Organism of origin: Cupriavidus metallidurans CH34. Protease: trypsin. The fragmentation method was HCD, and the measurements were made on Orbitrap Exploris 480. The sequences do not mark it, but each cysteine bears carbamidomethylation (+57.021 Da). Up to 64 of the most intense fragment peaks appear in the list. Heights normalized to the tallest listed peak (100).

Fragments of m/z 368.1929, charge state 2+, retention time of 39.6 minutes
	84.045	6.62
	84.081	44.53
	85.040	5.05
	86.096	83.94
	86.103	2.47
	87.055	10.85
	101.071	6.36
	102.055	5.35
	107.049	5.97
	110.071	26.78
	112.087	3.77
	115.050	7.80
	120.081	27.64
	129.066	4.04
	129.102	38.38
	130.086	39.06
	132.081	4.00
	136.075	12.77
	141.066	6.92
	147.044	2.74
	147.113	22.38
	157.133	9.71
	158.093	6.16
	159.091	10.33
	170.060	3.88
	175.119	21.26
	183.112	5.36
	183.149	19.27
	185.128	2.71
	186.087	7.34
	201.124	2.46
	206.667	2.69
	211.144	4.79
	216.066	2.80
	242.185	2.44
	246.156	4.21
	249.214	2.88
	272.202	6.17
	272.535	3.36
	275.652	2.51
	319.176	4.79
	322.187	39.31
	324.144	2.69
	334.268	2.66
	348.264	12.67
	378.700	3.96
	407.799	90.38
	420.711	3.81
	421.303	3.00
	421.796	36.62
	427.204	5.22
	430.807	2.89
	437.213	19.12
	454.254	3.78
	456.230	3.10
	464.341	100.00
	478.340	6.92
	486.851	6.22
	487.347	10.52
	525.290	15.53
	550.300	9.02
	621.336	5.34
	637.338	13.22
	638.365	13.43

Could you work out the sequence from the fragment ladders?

From precursor m/z 368.1929 and charge 2+, the neutral mass comes to 734.371 Da.

y ions read from the C-terminal end; the starting point is water plus a proton (19.018):
y1 175.119: +156.101 = R
y2 322.187: +147.068 = F
y3 437.213: +115.026 = D
y4 550.300: +113.087 = L/I
y5 621.336: +71.036 = A
From the end of the y ladder to the whole peptide (MH+): 114.04 = tentatively N, or G + G

The b ions, taken from the N-terminus, build up from a proton (1.007):
b 115.050: +114.043 = tentatively N, or G + G
b 186.087: +71.037 = A

Combined: [gap 114.043]ALDFR. These steps give only the mass of each gap. L stands for leucine or isoleucine, which have the same mass.

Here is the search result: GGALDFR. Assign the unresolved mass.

114.043 Da is GG, whose residues add up to 114.043.
Its calculated mass is 734.371 Da, and the precursor gives 734.371.

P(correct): 0.98
Assignments:
  86.096 Imm-L/I
  87.055 a2
  112.087 Imm-R-NH3
  115.050 b2
  120.081 Imm-F
  158.093 a3
  175.119 y1
  186.087 b3
  275.652 y4++
  322.187 y2
  437.213 y3
  550.300 y4
  621.336 y5